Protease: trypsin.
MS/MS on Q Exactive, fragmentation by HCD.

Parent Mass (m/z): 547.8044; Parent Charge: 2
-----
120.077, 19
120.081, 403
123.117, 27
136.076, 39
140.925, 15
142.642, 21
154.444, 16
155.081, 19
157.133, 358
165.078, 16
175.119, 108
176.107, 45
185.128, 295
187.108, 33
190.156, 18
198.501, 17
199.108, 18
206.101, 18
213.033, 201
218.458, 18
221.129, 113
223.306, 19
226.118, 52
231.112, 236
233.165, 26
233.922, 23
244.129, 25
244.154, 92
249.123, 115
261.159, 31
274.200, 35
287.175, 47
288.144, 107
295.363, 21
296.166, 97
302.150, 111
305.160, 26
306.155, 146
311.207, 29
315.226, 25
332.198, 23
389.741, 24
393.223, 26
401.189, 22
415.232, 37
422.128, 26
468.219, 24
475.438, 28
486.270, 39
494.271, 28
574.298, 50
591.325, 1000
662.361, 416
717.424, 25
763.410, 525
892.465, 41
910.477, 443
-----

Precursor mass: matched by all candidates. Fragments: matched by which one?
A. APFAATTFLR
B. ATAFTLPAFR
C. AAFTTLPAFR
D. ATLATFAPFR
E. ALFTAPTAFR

The answer is E.

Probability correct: 99%
Fragment annotation: y5 = 591.325, y7 = 763.410, y8 = 910.477, y6 = 662.361, F immonium = 120.081, a2 = 157.133, b2 = 185.128, FT-H2O internal = 231.112, FT internal = 249.123, FT-CO internal = 221.129, y1 = 175.119, y5^2+ = 296.166, y5-NH3 = 574.298, y8-H2O = 892.465, b5-H2O = 486.270, b4-H2O = 415.232, LF internal = 261.159, y4 = 494.271, LF-CO internal = 233.165, y3 = 393.223, y2-NH3 = 305.160, b3 = 332.198, PT internal = 199.108